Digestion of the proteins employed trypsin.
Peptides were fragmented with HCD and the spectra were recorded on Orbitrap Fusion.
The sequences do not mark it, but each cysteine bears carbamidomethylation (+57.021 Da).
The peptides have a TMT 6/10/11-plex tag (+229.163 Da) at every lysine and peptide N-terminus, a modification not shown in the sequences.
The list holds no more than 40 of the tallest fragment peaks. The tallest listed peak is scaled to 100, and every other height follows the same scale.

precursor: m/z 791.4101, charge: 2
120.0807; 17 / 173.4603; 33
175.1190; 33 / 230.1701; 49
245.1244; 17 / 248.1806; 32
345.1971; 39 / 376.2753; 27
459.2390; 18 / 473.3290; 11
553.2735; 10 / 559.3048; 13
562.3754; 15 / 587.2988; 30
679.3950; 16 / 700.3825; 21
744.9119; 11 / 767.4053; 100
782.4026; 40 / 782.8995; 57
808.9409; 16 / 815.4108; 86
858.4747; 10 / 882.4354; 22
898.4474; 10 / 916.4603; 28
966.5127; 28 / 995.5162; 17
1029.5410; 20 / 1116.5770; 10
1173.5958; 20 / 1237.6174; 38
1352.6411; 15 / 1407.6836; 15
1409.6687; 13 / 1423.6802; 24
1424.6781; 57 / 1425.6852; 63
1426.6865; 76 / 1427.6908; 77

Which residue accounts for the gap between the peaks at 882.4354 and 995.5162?
The separation is 113.0808, consistent with leucine or isoleucine (L/I) at residue mass 113.0841.

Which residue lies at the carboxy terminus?
Arginine (R).

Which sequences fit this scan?
DNQIDTLSGFSR (99%)

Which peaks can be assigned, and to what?
y7 767.4053, b5 815.4108, precursor-NH3 2+ 782.8995, cleaved tag 230.1701, precursor-H2O 2+ 782.4026, b1 345.1971, y11 1237.6174, y1 175.1190, b3 587.2988, b6 916.4603, y8 882.4354, b4 700.3825, b7 1029.5410, b9 1173.5958, b2 459.2390, y9 995.5162, y2-NH3 245.1244, imm. F 120.0807, b11 1407.6836, a3 559.3048, b6-H2O 898.4474, y5 553.2735, b8 1116.5770

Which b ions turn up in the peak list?
b1, b2, b3, b4, b5, b6, b7, b8, b9 and b11.

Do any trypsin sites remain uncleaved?
Missed cleavages: none.

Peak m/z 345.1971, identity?
m/z 345.1971 corresponds to b1, i.e. the first residue (D), charge 1+.